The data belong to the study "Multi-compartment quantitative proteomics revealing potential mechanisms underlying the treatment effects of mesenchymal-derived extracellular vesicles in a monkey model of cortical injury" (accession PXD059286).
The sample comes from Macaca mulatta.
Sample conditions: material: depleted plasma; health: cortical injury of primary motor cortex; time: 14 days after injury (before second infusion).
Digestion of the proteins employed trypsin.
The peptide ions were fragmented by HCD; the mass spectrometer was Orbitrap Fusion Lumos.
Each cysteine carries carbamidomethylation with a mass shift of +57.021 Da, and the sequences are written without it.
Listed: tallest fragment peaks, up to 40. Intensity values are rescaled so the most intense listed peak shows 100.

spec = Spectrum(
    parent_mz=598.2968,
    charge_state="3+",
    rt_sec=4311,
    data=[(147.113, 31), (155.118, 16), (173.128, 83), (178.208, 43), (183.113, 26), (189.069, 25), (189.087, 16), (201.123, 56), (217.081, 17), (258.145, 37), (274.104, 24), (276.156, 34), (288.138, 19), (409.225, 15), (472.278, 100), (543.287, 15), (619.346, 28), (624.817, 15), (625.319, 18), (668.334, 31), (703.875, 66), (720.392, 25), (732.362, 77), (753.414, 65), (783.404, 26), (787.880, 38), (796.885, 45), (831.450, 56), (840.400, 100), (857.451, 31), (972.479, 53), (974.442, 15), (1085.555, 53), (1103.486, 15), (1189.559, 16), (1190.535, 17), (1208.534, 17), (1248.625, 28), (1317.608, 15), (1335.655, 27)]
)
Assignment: LSEGASYLDHTFPVEK (99%)
PTMs: none
Theoretical neutral mass: 1791.8679 Da
Share of listed intensity explained: 70%
Backbone bonds with an ion: 13 of 15
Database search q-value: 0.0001
Observed mass: 1791.869 Da
Peaks accounted for:
- 147.11: y1+
- 173.13: a2+
- 183.11: b2-H2O+
- 189.09: SE-CO internal
- 201.12: b2+
- 217.08: SE internal
- 258.15: y2-H2O+
- 274.10: SEG internal
- 276.16: y2+
- 472.28: y4+
- 543.29: y9++
- 619.35: y5+
- 624.82: y10++
- 625.32: y10++ iso1
- 668.33: y11++
- 720.39: y6+
- 732.36: y13++
- 787.88: y14-H2O++
- 796.89: y14++
- 840.40: y15++
- 857.45: y7+
- 972.48: y8+
- 1085.56: y9+
- 1248.63: y10+
- 1335.66: y11+